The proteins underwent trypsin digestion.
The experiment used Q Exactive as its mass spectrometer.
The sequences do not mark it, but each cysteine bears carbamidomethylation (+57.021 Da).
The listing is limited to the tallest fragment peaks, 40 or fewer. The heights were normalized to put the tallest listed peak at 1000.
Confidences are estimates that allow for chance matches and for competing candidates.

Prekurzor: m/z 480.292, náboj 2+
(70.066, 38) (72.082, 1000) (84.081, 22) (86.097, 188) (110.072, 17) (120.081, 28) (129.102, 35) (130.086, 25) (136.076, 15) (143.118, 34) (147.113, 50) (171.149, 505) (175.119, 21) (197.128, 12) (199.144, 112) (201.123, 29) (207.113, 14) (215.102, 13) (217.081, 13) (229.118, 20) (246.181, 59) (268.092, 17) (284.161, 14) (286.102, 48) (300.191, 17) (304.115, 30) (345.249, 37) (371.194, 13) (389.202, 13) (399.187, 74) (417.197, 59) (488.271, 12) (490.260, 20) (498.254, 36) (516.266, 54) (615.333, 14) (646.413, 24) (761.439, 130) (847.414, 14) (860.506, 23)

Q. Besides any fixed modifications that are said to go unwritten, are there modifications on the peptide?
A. No, there is none to report.

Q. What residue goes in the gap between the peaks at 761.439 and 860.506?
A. Between the peaks lies a gap of 99.067, matching valine (V), for which the residue mass is 99.068.

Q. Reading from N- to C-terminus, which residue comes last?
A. Lysine, i.e. K.

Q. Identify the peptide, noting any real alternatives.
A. VVDTSLVVK (prob. 0.99)

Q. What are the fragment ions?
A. 147.113 = y1 | 246.181 = y2 | 345.249 = y3 | 646.413 = y6 | 761.439 = y7 | 860.506 = y8 | 199.144 = b2 | 615.333 = b6 | 129.102 = y1-H2O | 130.086 = y1-NH3 | 171.149 = a2 | 201.123 = internal SL | 215.102 = internal VD | 217.081 = internal DT | 286.102 = internal DTS-H2O | 300.191 = internal SLV | 304.115 = internal DTS | 417.197 = internal DTSL | 72.082 = immonium V | 84.081 = immonium K-NH3 | 86.097 = immonium L/I

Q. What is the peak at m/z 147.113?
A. Ion y1 is the peak at m/z 147.113: the last residue (K), charge 1+.